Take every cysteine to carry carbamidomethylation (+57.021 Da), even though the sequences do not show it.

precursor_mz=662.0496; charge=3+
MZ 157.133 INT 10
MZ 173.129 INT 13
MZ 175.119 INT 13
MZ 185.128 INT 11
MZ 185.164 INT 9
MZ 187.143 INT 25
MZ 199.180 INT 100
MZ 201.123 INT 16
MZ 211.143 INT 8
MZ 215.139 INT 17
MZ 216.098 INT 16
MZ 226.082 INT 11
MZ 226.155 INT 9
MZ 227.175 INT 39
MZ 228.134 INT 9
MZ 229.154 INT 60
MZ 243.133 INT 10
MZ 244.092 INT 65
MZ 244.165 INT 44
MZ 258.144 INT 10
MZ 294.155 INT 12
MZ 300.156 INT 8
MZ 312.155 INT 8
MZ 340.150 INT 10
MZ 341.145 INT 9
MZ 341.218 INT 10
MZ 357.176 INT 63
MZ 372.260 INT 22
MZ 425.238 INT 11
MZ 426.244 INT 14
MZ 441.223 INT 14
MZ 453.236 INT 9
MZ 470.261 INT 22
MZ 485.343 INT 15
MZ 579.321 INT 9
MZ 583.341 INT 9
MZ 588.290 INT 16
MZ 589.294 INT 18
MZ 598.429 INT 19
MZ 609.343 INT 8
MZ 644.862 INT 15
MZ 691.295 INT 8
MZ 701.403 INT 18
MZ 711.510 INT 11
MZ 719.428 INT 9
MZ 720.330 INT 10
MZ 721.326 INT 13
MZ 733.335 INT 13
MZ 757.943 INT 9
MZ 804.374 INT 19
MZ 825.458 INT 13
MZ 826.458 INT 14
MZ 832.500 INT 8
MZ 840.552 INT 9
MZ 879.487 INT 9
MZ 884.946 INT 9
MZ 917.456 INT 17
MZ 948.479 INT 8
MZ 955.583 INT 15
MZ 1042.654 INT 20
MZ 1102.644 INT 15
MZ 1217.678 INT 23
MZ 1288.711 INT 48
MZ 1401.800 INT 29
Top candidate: LLNEIIADFDELLLKPK, 99%
Calculated mass: 1983.1292 Da | Backbone bonds with an ion: 14 of 16 | Source protein: Adenylate cyclase type 7 (ADCY7, P51828) | Position in protein: 907-923 | Protein's organism: Homo sapiens | Observed mass: 1983.127 Da
Marked peaks:
MZ 157.133 INT 10 "internal-IA-CO"
MZ 173.129 INT 13 "n/a"
MZ 175.119 INT 13 "n/a"
MZ 185.128 INT 11 "internal-IA"
MZ 185.164 INT 9 "n/a"
MZ 187.143 INT 25 "n/a"
MZ 199.180 INT 100 "a2"
MZ 201.123 INT 16 "n/a"
MZ 211.143 INT 8 "n/a"
MZ 215.139 INT 17 "internal-EI-CO"
MZ 216.098 INT 16 "internal-NE-CO"
MZ 226.082 INT 11 "internal-NE-H2O"
MZ 226.155 INT 9 "y2-H2O"
MZ 227.175 INT 39 "b2"
MZ 228.134 INT 9 "internal-LN"
MZ 229.154 INT 60 "n/a"
MZ 243.133 INT 10 "internal-EI"
MZ 244.092 INT 65 "internal-NE"
MZ 244.165 INT 44 "y2"
MZ 258.144 INT 10 "n/a"
MZ 294.155 INT 12 "n/a"
MZ 300.156 INT 8 "internal-IAD"
MZ 312.155 INT 8 "n/a"
MZ 340.150 INT 10 "n/a"
MZ 341.145 INT 9 "n/a"
MZ 341.218 INT 10 "b3"
MZ 357.176 INT 63 "internal-LNE"
MZ 372.260 INT 22 "y3"
MZ 425.238 INT 11 "n/a"
MZ 426.244 INT 14 "n/a"
MZ 441.223 INT 14 "n/a"
MZ 453.236 INT 9 "b4-NH3"
MZ 470.261 INT 22 "b4"
MZ 485.343 INT 15 "y4"
MZ 579.321 INT 9 "n/a"
MZ 583.341 INT 9 "b5"
MZ 588.290 INT 16 "n/a"
MZ 589.294 INT 18 "n/a"
MZ 598.429 INT 19 "y5"
MZ 609.343 INT 8 "y10(2+)"
MZ 644.862 INT 15 "y11(2+)"
MZ 691.295 INT 8 "n/a"
MZ 701.403 INT 18 "y12(2+)"
MZ 711.510 INT 11 "y6"
MZ 719.428 INT 9 "n/a"
MZ 720.330 INT 10 "n/a"
MZ 721.326 INT 13 "n/a"
MZ 733.335 INT 13 "n/a"
MZ 757.943 INT 9 "y13(2+)"
MZ 804.374 INT 19 "n/a"
MZ 825.458 INT 13 "n/a"
MZ 826.458 INT 14 "n/a"
MZ 832.500 INT 8 "n/a"
MZ 840.552 INT 9 "y7"
MZ 879.487 INT 9 "y15(2+)"
MZ 884.946 INT 9 "n/a"
MZ 917.456 INT 17 "n/a"
MZ 948.479 INT 8 "n/a"
MZ 955.583 INT 15 "y8"
MZ 1042.654 INT 20 "n/a"
MZ 1102.644 INT 15 "y9"
MZ 1217.678 INT 23 "y10"
MZ 1288.711 INT 48 "y11"
MZ 1401.800 INT 29 "y12"

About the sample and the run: Biological source: Homo sapiens. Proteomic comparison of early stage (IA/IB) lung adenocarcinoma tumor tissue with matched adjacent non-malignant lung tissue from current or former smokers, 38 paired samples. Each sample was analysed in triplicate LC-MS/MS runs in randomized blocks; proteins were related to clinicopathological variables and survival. Sample conditions: material: lung tissue; clinical group: lung adenocarcinoma tumor; method: nanoLC-MS/MS, Q Exactive Plus, data-dependent, label-free. The proteins had been digested by trypsin. Fragmentation by HCD.